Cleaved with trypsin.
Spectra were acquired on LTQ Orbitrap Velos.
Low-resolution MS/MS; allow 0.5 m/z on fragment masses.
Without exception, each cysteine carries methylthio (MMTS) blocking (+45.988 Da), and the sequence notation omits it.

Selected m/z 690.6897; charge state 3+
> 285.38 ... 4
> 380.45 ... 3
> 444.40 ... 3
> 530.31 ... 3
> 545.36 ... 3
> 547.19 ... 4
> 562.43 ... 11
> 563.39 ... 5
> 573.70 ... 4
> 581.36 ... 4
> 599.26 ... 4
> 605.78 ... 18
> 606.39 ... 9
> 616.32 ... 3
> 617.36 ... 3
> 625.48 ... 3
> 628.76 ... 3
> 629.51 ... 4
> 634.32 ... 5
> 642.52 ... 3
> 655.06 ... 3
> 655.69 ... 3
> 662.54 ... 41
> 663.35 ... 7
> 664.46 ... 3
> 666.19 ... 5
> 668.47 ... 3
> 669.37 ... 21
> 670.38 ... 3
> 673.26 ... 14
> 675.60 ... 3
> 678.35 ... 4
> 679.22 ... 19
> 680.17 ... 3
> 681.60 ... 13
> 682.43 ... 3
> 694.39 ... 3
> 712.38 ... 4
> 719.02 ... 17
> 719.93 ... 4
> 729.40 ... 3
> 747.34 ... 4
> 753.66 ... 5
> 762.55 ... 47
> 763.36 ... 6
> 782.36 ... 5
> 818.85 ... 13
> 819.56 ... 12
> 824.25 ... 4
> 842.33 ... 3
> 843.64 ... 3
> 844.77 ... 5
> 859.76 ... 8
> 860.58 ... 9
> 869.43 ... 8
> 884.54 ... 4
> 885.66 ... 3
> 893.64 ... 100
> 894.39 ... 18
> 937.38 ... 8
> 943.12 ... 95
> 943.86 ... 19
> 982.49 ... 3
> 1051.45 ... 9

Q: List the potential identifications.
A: GQVCLSIISPEHWKPTTK - 99%

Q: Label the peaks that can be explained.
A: 893.64 is y15^2, 943.12 is y16^2, 762.55 is y13^2, 662.54 is y11^2, 605.78 is y10^2, 719.02 is y12^2, 818.85 is y14^2, 562.43 is y9^2, 860.58 is b8, 634.32 is b6, 547.19 is b5, 747.34 is b7

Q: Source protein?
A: Ubiquitin-conjugating enzyme E2-18 kDa (BEMITA_LOCUS10927, A0A9P0AI97), residues 83 to 100.

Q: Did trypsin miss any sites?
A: None.

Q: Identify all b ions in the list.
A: b5, b6, b7 and b8.

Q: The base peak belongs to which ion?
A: The m/z 893.64 peak is y15^2, meaning the last 15 residues (CLSIISPEHWKPTTK), charge 2+.